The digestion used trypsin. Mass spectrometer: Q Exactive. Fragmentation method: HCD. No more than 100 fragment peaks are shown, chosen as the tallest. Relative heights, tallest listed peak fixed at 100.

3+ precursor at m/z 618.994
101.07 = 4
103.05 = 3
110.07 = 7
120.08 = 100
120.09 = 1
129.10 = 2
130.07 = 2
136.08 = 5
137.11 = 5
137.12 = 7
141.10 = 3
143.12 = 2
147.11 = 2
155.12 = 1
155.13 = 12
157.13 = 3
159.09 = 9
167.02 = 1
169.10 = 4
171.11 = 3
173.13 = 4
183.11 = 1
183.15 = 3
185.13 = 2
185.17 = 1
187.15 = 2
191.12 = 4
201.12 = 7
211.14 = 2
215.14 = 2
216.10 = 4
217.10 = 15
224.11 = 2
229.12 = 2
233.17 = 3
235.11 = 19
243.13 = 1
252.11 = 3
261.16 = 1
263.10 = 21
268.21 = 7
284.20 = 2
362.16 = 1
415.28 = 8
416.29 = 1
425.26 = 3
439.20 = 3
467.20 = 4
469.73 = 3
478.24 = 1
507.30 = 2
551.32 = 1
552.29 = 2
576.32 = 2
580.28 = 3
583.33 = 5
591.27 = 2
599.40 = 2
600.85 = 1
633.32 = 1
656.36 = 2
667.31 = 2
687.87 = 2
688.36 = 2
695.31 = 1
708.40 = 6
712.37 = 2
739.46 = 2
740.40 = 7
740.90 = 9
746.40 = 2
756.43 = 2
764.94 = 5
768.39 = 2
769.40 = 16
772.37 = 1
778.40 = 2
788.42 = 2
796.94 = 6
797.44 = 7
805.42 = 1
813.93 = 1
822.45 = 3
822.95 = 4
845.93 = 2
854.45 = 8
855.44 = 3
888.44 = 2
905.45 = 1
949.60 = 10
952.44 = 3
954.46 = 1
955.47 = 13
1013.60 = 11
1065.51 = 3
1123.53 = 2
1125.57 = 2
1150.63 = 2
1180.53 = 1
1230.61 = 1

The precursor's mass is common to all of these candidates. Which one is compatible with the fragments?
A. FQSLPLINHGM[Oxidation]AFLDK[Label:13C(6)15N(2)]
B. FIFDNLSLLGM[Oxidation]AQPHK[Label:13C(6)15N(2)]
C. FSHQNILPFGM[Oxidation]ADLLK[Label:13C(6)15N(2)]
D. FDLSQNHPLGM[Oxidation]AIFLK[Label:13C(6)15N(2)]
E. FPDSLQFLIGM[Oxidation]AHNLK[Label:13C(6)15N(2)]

Answer: D

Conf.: confident
Annotated peaks: 101.07 (Imm-Q), 110.07 (Imm-H), 120.08 (Imm-F), 137.12 (y1-H2O), 143.12 (internal-LG-CO), 155.13 (y1), 157.13 (internal-AI-CO), 171.11 (internal-LG), 173.13 (internal-LS-CO), 183.11 (internal-LS-H2O), 183.15 (internal-PL-CO), 185.13 (internal-AI), 201.12 (internal-LS), 211.14 (internal-PL), 216.10 (internal-SQ), 224.11 (internal-NH-CO), 229.12 (internal-DL), 233.17 (internal-IF-CO), 235.11 (a2), 252.11 (internal-NH), 261.16 (internal-IF), 263.10 (b2), 268.21 (y2), 415.28 (y3), 467.20 (internal-SQNH), 507.30 (y9(2+)), 591.27 (b5), 599.40 (y5), 688.36 (y12-NH3(2+)), 708.40 (y13-CH4SO(2+)), 739.46 (y7-CH4SO), 740.40 (y13(2+)), 740.90 (y13(2+) iso1), 764.94 (y14-CH4SO(2+)), 788.42 (y14-NH3(2+)), 796.94 (y14(2+)), 797.44 (y14(2+) iso1), 822.45 (y15-CH4SO(2+)), 822.95 (y15-CH4SO(2+) iso1), 845.93 (y15-NH3(2+)), 854.45 (y15(2+)), 949.60 (y9-CH4SO), 1013.60 (y9)